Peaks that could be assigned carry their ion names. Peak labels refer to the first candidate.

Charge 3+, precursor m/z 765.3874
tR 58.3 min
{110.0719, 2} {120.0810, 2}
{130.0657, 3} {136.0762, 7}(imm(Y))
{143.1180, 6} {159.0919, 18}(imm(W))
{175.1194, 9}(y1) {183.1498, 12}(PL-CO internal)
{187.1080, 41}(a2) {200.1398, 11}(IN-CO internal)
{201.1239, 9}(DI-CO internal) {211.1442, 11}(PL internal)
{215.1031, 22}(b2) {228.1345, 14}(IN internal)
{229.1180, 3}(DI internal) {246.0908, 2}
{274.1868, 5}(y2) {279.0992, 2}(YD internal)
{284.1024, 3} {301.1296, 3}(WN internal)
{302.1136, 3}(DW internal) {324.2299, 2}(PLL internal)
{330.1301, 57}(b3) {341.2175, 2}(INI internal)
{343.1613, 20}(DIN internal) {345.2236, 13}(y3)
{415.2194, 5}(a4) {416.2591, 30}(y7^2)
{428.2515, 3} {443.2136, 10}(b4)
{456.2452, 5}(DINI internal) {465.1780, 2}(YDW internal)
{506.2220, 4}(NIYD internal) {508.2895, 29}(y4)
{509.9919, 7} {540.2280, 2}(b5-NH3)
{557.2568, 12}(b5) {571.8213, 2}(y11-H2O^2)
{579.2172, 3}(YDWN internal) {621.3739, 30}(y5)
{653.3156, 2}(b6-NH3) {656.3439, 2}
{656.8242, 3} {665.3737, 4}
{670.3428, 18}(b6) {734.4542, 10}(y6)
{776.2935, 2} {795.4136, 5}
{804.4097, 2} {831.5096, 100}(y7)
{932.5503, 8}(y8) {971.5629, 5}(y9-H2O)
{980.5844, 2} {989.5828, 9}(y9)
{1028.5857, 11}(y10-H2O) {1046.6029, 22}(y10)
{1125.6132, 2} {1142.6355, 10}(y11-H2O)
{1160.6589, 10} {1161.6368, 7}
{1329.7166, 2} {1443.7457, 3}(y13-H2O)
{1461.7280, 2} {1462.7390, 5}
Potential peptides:
- DVDINIYDWNGGTPLLYAVR 99%
Modifications: none; Molecular formula: C105H156N26O32; Matched intensity: 89%; Protein match: DNA-binding protein RFXANK (RFXANK, O14593); Species: Homo sapiens; Measured neutral mass: 2293.140 Da

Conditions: This one is from Homo sapiens. The digestion used trypsin. Frag. method: HCD.